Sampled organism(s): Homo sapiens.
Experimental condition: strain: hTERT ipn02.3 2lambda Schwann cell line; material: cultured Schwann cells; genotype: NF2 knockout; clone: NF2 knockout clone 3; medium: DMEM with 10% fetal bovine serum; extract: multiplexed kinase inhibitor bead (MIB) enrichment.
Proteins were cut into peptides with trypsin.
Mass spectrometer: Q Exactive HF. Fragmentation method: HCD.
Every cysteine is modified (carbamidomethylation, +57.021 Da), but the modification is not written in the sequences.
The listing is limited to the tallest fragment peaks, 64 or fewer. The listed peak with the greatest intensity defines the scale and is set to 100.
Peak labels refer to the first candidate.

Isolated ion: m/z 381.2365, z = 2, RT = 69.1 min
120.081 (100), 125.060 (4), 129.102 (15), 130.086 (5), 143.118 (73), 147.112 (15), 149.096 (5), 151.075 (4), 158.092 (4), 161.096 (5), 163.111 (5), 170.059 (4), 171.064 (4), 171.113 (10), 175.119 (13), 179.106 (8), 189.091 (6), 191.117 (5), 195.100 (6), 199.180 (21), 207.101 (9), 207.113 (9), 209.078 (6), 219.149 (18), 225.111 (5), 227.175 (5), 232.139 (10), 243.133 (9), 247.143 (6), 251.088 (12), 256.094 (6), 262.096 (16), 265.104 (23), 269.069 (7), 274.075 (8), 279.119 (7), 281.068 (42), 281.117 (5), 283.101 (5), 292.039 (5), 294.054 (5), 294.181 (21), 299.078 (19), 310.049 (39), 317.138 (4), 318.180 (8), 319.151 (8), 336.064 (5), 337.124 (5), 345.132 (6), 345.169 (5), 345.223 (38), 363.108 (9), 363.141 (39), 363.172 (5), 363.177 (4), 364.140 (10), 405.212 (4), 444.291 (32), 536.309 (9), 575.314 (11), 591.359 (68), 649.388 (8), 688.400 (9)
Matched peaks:
175.119: y1
232.139: y2
345.223: y3
444.291: y4
591.359: y5
171.113: b2
318.180: b3
158.092: y1-NH3
143.118: a2
120.081: immonium F
Possible identities:
- VAFVLGR [0.98]
Molecular formula: C36H60N10O8 | Calculated mass: 760.4596 Da | Intensity explained: 40% | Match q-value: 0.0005 | From protein: Period circadian protein homolog 1 (PER1, O15534) | Protein's organism: Homo sapiens | Residues whose order the peaks leave open: V1-A2